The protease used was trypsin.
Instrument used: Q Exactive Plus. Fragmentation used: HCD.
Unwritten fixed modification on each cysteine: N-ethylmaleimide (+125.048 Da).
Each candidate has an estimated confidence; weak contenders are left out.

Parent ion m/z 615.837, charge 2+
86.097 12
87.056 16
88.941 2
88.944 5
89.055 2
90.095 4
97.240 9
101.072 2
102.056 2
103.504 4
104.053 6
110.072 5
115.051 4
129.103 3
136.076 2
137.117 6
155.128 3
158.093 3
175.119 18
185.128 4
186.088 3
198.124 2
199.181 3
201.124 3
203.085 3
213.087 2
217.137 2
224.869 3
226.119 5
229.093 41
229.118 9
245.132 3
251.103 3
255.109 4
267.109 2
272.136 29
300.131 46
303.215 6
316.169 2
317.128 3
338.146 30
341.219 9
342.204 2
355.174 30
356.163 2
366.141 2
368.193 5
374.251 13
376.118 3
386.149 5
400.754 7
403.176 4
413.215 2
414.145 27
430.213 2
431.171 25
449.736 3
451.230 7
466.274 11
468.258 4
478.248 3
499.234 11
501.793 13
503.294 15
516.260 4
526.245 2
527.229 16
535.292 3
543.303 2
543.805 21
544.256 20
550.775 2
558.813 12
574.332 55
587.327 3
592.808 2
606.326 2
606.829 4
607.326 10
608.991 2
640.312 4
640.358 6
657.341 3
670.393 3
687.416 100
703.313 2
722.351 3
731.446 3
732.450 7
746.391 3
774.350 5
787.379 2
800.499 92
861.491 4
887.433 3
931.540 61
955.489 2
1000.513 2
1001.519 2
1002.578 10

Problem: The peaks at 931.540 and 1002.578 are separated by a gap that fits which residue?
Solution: They sit 71.038 apart, and that matches alanine (A) (residue mass 71.037).

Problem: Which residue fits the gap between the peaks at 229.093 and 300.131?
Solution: The distance between the peaks is 71.038, which fits the residue mass of alanine (A), 71.037.

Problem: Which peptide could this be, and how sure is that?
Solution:
1) GGNAMIIAEAKR, probability 0.99

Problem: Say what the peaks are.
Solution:
  86.097 immonium L/I
  87.056 a2
  102.056 immonium E
  104.053 immonium M
  115.051 b2
  158.093 y1-NH3
  175.119 y1
  185.128 int(IA)
  186.088 int(NA)
  203.085 int(AM)
  217.137 int(MI-CO)
  229.093 b3
  245.132 int(MI)
  272.136 a4
  300.131 b4
  303.215 y2
  316.169 int(AMI)
  317.128 int(NAM)
  374.251 y3
  400.754 y7++
  403.176 a5
  414.145 b5-NH3
  430.213 int(NAMI)
  431.171 b5
  466.274 y8++
  501.793 y9++
  503.294 y4
  516.260 a6
  526.245 b6-H2O
  527.229 b6-NH3
  544.256 b6
  558.813 y10++
  574.332 y5
  587.327 y11++
  606.829 precursor-H2O++
  607.326 precursor-NH3++
  640.312 b7-NH3
  657.341 b7
  670.393 y6-NH3
  687.416 y6
  800.499 y7
  931.540 y8
  1002.578 y9